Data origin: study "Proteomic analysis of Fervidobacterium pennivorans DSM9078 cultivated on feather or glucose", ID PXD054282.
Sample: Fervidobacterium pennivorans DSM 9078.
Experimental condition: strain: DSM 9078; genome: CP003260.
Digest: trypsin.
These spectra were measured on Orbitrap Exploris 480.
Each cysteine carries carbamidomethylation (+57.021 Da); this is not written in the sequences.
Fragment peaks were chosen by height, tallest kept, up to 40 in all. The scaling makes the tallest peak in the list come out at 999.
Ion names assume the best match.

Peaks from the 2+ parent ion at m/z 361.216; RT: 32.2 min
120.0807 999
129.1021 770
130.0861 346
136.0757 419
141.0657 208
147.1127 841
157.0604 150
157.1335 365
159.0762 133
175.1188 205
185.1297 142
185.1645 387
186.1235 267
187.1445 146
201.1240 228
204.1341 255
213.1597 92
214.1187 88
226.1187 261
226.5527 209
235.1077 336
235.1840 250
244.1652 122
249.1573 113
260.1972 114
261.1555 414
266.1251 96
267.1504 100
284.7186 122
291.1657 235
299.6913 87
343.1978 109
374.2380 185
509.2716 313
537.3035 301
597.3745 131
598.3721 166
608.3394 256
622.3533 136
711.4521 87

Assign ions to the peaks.
147.1127  y1
204.1341  y2
291.1657  y3
509.2716  y5
622.3533  y6
213.1597  b2
129.1021  y1-H2O
130.0861  y1-NH3
186.1235  y2-H2O
185.1645  a2
120.0807  imm(F)

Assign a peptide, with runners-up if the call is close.
  VLAFSGK (highly likely, 95%)

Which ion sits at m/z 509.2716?
You are looking at y5 at m/z 509.2716, which corresponds to the last 5 residues (AFSGK), charge 1+.